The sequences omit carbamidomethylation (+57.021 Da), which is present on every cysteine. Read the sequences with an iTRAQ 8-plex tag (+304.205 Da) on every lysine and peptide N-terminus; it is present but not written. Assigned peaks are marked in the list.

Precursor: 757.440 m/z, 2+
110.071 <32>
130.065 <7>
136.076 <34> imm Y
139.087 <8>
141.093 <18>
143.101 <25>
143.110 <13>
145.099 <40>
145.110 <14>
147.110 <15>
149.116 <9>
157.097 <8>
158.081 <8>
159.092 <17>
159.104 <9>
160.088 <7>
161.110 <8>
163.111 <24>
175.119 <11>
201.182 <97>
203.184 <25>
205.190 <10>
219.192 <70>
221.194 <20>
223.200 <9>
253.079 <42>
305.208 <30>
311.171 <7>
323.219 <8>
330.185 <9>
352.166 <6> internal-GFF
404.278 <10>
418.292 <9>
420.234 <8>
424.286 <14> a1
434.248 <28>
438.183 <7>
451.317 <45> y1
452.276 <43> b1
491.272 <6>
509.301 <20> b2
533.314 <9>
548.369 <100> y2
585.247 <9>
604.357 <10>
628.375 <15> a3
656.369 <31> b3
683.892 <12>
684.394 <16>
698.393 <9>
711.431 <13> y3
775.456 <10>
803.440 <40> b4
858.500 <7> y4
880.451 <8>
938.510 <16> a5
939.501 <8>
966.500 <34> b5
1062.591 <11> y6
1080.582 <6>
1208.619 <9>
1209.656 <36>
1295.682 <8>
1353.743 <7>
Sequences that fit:
1. FGFFYPK 99%
Formula: C63[13C]14H108N14[15N]2O15
Monoisotopic mass: 1512.8590 Da
Intensity explained: 34%
Cleavages seen: 6 of 6
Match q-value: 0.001
Protein: Putative lysosome membrane protein 2-like (C7M84_020430, A0A423SC15)
Observed mass: 1512.865 Da

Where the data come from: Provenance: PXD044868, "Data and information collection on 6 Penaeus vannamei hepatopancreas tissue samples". Sample species: Penaeus vannamei. Sample conditions: material: hepatopancreas; treatment: white spot syndrome virus infection; time: 12 h post infection. The peptides result from digestion with trypsin. MS/MS acquired on Q Exactive HF.